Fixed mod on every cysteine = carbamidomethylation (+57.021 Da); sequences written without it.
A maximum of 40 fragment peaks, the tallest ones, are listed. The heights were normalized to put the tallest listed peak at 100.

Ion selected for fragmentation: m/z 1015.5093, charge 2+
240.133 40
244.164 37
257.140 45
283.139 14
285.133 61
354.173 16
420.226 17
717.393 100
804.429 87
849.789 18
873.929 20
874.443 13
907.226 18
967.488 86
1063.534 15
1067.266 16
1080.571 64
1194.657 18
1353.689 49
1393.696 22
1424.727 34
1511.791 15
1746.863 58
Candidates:
1. ASVFNSACLLYSPSLCLK [highly likely, 90%]
Modified residues: only the fixed ones; Theoretical neutral mass: 2029.0013 Da; Mass error: +1.4 ppm; Backbone bonds with an ion: 7 of 17; Protein: Acyl-coenzyme A oxidase (NEZAVI_LOCUS11279, A0A9P0MT78); Position in protein: 95-112; Organism: Nezara viridula; Neutral mass: 2029.004 Da; Order taken from the database: A1-S6, C8-L9, P13-L15, C16-K18
Peak labels: 240.13: b3-H2O, 420.23: y3, 717.39: y6, 804.43: y7, 967.49: y8, 1063.53: b10, 1080.57: y9, 1353.69: y11, 1424.73: y12

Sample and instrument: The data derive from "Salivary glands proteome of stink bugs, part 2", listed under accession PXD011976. Origin (species): Nezara viridula. Recorded for this sample: material: salivary glands; sex and stage: mature female; extract: soluble protein extract, trypsin digest. Cleaved with trypsin. Instrument for these spectra: Q Exactive Plus.